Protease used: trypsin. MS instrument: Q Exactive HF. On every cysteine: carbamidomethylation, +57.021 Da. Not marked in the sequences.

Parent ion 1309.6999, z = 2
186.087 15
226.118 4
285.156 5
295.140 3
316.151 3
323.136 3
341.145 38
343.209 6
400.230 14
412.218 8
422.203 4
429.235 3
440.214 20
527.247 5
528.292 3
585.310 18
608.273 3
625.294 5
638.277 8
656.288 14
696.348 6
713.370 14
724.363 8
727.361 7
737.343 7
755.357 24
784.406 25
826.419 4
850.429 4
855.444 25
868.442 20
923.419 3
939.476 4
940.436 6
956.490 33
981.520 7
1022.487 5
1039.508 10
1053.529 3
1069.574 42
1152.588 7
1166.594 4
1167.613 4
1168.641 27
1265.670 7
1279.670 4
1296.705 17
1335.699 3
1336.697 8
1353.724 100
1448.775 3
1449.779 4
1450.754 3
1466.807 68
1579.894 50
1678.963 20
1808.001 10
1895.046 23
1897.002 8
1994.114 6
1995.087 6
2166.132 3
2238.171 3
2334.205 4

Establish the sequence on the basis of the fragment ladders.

For precursor m/z 1309.6999 and charge 2+: neutral mass 2617.385 Da.

y ladder, starting at 19.018 for water plus a proton, read from the C-terminus:
y(n) 343.209: +324.191 = an unassigned stretch
y(n) 400.230: +57.021 = G
y(n) 528.292: +128.062 = Q
y(n) 585.310: +57.018 = G
y(n) 713.370: +128.060 = Q
y(n) 784.406: +71.036 = A
y(n) 855.444: +71.038 = A
y(n) 956.490: +101.046 = T
y(n) 1069.574: +113.084 = L/I
y(n) 1168.641: +99.067 = V
y(n) 1296.705: +128.064 = Q
y(n) 1353.724: +57.019 = G
y(n) 1466.807: +113.083 = L/I
y(n) 1579.894: +113.087 = L/I
y(n) 1678.963: +99.069 = V
y(n) 1808.001: +129.038 = E
y(n) 1895.046: +87.045 = S
y(n) 1994.114: +99.068 = V
Mass difference, last y ion to MH+: 624.28 = an unassigned stretch

b ladder from the N-terminus, baseline proton = 1.007:
b2 186.087: +185.080 = tentatively A + N, or G + Q, order unknown
b3 285.156: +99.069 = V
b(n) 625.294: +340.138 = an unassigned stretch
b(n) 724.363: +99.069 = V
b(n) 940.436: +216.073 = tentatively D + T, or E + S, order unknown
b(n) 1039.508: +99.072 = V
b(n) 1152.588: +113.080 = L/I
b(n) 1265.670: +113.082 = L/I
b(n) 1450.754: +185.084 = tentatively A + N, or G + Q, order unknown

From these steps alone: <185.080>V<340.138>VSEVLLGQVLTAAQGQG<324.191>. Each L may be isoleucine.

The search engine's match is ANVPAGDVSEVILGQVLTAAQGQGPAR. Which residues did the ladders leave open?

185.080 Da is AN, whose residues add up to 185.080.
340.138 Da is PAGD, whose residues add up to 340.138.
324.191 Da is PAR, whose residues add up to 324.191.
Its calculated mass is 2617.382 Da, and the precursor gives 2617.385.

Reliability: very strong
Peak annotations: b_2 (186.087), int PAG (226.118), b_3 (285.156), int VSE (316.151), int PAGD (341.145), y_3 (343.209), y_4 (400.230), int SEVI (429.235), int PAGDV (440.214), int PAGDVS (527.247), y_5 (528.292), y_6 (585.310), b_7-NH3 (608.273), b_7 (625.294), y_7-NH3 (696.348), y_7 (713.370), b_8 (724.363), y_8 (784.406), y_9 (855.444), b_10-NH3 (923.419), b_10 (940.436), y_10 (956.490), b_11-NH3 (1022.487), b_11 (1039.508), y_11 (1069.574), b_12 (1152.588), y_12 (1168.641), b_13 (1265.670), y_13-NH3 (1279.670), y_13 (1296.705), y_14-NH3 (1336.697), y_14 (1353.724), y_15-NH3 (1449.779), b_15 (1450.754), y_15 (1466.807), y_16 (1579.894), y_17 (1678.963), y_18 (1808.001), y_19 (1895.046), y_20 (1994.114)